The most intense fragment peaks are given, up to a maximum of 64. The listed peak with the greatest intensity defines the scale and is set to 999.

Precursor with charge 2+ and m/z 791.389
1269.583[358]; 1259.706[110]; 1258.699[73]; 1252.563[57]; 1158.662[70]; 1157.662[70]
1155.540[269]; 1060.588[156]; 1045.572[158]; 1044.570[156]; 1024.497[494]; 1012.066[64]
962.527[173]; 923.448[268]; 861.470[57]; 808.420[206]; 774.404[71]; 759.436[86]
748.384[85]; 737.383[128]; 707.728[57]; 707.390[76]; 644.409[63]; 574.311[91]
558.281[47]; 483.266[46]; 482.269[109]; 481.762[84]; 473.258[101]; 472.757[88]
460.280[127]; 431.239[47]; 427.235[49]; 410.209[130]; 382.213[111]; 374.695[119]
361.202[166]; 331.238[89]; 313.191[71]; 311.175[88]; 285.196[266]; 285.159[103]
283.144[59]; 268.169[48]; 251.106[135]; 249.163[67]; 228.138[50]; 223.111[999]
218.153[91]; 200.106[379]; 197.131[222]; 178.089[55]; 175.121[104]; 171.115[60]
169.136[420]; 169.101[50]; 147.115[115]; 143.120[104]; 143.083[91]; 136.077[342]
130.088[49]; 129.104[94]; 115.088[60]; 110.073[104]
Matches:
#1 AAGLNMTDAYNVWR, probability 0.99
PTMs: none; Monoisotopic mass: 1580.7406 Da; Explained intensity: 41%; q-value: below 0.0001; Neutral mass: 1580.763 Da; Order not shown by the fragments: N11-V12
Explained peaks: 1024.497 y(8), 200.106 b(3), 1269.583 y(10), 136.077 Y immonium, 1155.540 y(9), 923.448 y(7), 285.196 a(4), 808.420 y(6), 361.202 y(2), 410.209 b(5)-NH3, 737.383 y(5), 175.121 y(1), 285.159 GLN internal, 574.311 y(4), 143.083 b(2), 313.191 b(4), 115.088 a(2), 1252.563 y(10)-NH3, 427.235 b(5), 558.281 b(6)
Probably mixed in: SYPVNTAQHLTIGEVDAIELAK (3+), giving 147.115 y(1), 218.153 y(2), 251.106 b(2), 331.238 y(3), 460.280 y(4), 644.409 y(6), 759.436 y(7), 1044.570 y(10), 1157.662 y(11), 1258.699 y(12)

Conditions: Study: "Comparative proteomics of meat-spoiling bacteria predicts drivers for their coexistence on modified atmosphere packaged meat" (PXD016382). Digestion enzyme: trypsin. Fragmentation by HCD; spectra measured on Q Exactive HF-X.